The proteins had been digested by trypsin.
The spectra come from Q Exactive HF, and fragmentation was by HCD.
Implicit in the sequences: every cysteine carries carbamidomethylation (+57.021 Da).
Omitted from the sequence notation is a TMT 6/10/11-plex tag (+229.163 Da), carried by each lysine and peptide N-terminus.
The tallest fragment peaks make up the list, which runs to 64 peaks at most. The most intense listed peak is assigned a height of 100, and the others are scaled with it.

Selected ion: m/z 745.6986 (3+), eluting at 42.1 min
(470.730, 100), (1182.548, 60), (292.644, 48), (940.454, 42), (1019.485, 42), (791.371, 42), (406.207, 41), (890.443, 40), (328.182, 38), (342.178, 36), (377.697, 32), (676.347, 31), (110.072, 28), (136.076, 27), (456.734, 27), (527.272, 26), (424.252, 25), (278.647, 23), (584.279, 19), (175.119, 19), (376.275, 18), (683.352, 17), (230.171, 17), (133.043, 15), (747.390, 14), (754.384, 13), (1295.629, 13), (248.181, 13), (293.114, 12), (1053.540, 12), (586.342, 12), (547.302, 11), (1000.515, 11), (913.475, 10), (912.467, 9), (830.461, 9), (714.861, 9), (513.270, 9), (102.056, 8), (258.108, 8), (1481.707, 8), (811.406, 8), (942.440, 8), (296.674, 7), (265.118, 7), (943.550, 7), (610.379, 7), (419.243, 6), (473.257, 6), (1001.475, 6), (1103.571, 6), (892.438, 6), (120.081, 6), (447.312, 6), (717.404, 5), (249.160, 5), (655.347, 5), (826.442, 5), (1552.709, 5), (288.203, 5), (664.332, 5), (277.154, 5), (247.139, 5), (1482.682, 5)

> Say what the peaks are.
y1 +R 175.119
y2 +L 288.203
y3 +M 419.243
y4 +Q 547.302
y5 +E 676.347
y6 +D 791.371
y7 +V 890.443
y8 +E 1019.485
y9 +Y 1182.548
y10 +I 1295.629
y12 +GE 1481.707
b2 +GH 424.252
b3 +C 584.279
b3++ 292.644
b4 +V 683.352
b4++ 342.178
b5 +A 754.384
b5++ 377.697
b6 +G 811.406
b6++ 406.207
b7 +E 940.454
b7++ 470.730
b8 +I 1053.540
b8++ 527.272
y8-H2O 1001.475
int IY-CO 249.160
int EQ 258.108
int YE-CO 265.118
int IY 277.154
int YE 293.114
immonium E 102.056
immonium H 110.072
immonium C(cam) 133.043
immonium Y 136.076
cleaved tag 230.171

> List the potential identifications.
GHCVAGEIYEVDEQMLR - confident

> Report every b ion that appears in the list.
b2, b3, b4, b5, b6, b7 and b8.

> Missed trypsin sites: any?
None were missed.